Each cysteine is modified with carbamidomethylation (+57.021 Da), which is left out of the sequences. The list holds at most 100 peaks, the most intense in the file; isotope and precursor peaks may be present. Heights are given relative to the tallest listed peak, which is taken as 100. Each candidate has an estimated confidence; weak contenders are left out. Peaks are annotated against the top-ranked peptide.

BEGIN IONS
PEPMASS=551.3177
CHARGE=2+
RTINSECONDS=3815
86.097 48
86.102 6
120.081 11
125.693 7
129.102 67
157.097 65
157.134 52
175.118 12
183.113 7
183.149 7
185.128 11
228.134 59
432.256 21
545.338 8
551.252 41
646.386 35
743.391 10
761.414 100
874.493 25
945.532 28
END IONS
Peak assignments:
- y1 +R, 175.118
- y4 +TGV, 432.256
- y5 +I, 545.338
- y6 +T, 646.386
- y7 +D, 761.414
- y8 +I, 874.493
- y9 +A, 945.532
- b2 +GV, 157.097
- b3 +A, 228.134
- a2, 129.102
- internal AI-CO, 157.134
- internal AI, 185.128
- immonium L/I, 86.097
First choice: GVAIDTITGVR
Conf.: 99%
Modified residues: none | Molecular formula: C47H84N14O16 | Matched intensity: 86% | Bonds covered: 7 of 10 | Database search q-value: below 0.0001

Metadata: The sample was sourced from Microbacterium sp. The protease here was trypsin. Instrument | Q Exactive HF.